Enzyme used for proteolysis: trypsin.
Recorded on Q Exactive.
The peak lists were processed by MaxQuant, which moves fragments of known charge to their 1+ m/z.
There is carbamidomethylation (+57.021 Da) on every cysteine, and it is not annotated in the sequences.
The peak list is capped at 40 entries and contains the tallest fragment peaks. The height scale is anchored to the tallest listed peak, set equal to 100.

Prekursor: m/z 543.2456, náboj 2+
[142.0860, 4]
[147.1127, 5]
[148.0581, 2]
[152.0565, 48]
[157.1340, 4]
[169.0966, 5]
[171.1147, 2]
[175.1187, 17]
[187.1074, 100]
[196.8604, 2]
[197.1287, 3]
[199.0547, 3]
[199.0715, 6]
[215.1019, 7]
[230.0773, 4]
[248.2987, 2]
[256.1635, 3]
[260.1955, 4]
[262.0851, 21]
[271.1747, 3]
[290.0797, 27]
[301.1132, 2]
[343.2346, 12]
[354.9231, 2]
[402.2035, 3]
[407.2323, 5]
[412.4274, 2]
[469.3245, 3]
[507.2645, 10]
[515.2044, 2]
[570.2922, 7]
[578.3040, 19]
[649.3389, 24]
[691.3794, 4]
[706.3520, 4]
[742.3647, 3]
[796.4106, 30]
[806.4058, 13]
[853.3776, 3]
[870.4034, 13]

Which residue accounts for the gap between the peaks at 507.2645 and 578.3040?
It works out to 71.0395, which fits alanine (A) (residue mass 71.0371).

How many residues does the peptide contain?
It has 9 residues.

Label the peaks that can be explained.
y1	175.1187
y4	507.2645
y5	578.3040
y6	649.3389
y7	796.4106
b2	290.0797
a2	262.0851

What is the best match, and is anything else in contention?
CEFAAGFQR (near certain, 99%)

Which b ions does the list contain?
b2.

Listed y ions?
y1, y4, y5, y6 and y7.

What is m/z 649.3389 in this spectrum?
m/z 649.3389 is due to y6, that is, the last 6 residues (AAGFQR), charge 1+.